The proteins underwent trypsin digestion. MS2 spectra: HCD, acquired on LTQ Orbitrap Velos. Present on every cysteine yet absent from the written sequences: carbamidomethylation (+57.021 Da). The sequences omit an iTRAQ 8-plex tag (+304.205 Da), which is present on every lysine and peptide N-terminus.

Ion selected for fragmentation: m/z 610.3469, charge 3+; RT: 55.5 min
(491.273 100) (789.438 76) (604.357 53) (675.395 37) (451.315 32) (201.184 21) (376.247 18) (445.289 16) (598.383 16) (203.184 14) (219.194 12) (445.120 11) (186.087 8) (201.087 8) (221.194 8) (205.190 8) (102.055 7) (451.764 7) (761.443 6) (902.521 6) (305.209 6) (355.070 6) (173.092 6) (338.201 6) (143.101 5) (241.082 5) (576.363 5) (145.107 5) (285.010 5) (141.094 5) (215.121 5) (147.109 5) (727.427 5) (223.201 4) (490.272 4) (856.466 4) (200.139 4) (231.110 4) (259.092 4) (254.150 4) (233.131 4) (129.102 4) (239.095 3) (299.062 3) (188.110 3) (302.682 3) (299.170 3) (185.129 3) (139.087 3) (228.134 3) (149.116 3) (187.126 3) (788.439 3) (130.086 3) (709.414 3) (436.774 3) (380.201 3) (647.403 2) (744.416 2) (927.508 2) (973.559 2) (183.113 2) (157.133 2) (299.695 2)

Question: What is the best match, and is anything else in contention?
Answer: ADIANLAEEFK 99%

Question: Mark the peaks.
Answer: 102.06 -> immonium E, 157.13 -> internal-IA-CO, 173.09 -> internal-AE-CO, 185.13 -> internal-IA, 186.09 -> internal-AN, 200.14 -> internal-NL-CO, 201.09 -> internal-AE, 228.13 -> internal-NL, 241.08 -> internal-EE-H2O, 259.09 -> internal-EE, 299.17 -> internal-IAN, 299.70 -> y2++, 305.21 -> cleaved tag, 376.25 -> b1+, 451.32 -> y1+, 491.27 -> b2+, 576.36 -> a3+, 598.38 -> y2+, 604.36 -> b3+, 647.40 -> a4+, 675.40 -> b4+, 709.41 -> y3-H2O+, 727.43 -> y3+, 761.44 -> a5+, 789.44 -> b5+, 856.47 -> y4+, 902.52 -> b6+, 927.51 -> y5+, 973.56 -> b7+